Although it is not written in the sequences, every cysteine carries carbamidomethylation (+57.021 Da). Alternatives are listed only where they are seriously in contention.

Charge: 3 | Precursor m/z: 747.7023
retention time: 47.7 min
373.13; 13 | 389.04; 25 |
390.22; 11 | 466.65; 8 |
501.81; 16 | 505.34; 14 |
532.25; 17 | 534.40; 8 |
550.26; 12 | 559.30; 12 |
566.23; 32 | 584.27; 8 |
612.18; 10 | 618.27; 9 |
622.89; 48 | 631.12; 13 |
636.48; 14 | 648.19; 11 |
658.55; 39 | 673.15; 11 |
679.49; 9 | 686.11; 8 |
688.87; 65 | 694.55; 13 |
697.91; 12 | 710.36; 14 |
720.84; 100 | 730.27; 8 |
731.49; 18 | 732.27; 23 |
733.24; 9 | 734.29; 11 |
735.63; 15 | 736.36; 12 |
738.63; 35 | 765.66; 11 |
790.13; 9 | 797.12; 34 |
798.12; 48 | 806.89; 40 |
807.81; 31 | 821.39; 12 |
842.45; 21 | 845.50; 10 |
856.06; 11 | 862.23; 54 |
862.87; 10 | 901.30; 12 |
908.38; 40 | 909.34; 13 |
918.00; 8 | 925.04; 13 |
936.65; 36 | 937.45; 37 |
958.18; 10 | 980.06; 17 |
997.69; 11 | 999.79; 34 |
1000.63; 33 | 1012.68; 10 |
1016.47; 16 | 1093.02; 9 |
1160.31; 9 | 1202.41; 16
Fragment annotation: 373.13 is b3-H2O | 505.34 is y4-NH3 | 532.25 is y13^3 | 566.23 is y9^2 | 622.89 is y10^2 | 648.19 is b5 | 658.55 is y11^2 | 732.27 is y12^2 | 797.12 is y13^2 | 862.23 is y14^2 | 908.38 is b7-H2O | 909.34 is b7-H2O isotope | 925.04 is b15-H2O^2 | 999.79 is y16^2
Putative peptide: QDFQEMFALLQDRPM(+15.99)TVR (0.90)
Formula: C97H153N27O30S2
Calculated mass: 2240.0718 Da
Share of listed intensity explained: 30%
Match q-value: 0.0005
From protein: Pyruvate, phosphate dikinase (C8U37_10580, A0A2T5IMY6)
Protein positions: 600-617
Organism: Trichococcus patagoniensis

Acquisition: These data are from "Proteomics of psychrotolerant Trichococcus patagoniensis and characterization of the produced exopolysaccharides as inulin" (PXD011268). Species of origin: Trichococcus patagoniensis. Sample details: strain: DSM 18806T; material: cells; treatment: growth at 30 °C; extract: French press lysate, in-gel tryptic digest; fraction: gel slice a. The digestion used trypsin. Spectra were recorded on LTQ Orbitrap using CID fragmentation. MS2 resolution: low (0.5 m/z tolerance).